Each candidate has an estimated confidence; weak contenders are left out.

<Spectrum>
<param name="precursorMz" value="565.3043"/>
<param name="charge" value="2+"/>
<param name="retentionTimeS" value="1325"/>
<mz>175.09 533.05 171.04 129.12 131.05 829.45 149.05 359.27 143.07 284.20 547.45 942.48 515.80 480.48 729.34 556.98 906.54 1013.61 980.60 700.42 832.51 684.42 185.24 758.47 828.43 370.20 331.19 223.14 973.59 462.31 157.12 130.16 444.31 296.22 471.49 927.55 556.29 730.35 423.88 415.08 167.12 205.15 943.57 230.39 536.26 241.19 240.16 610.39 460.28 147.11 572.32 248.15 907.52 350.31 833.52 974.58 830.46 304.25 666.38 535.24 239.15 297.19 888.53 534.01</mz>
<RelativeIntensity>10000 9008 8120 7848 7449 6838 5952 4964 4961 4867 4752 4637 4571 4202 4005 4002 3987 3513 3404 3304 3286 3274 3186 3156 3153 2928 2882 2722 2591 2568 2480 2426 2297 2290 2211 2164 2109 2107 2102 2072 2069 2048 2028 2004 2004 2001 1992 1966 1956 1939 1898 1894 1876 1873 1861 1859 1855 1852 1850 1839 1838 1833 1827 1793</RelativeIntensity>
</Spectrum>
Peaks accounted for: {"175.09": "y1", "304.25": "y2", "460.28": "y3", "359.27": "y5(2+)", "423.88": "y6(2+)", "480.48": "y7(2+)", "515.80": "y8(2+)", "171.04": "b2", "284.20": "b3", "157.12": "y1-18", "572.32": "y4-17", "143.07": "a2", "556.29": "parent-18(2+)"}
Candidate: VALEQERER
Certainty: 99%
PTMs: none
Chemical formula: C46H80N16O17
Monoisotopic mass: 1128.5887 Da
Mass error: +4.7 ppm
Matched intensity: 26%
Bonds covered: 7 of 8
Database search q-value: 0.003
From protein: Cilia- and flagella-associated protein 45 (Tb08.4A8.180, Q57UZ3)
Protein positions: 389-397
Stretches of unproven order: Q5-E6

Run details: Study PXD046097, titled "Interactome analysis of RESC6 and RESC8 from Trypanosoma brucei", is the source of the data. The sample material stems from Trypanosoma brucei. Experimental condition: strain: procyclic form 29-13; material: mitochondrial extract; extract: streptavidin pulldown of biotinylated proteins; genotype: parental (no TurboID). Peptides were produced with trypsin as the protease. Fragment spectra were generated by HCD and measured on Orbitrap Fusion Lumos. Fragment m/z values are accurate only to about 0.5.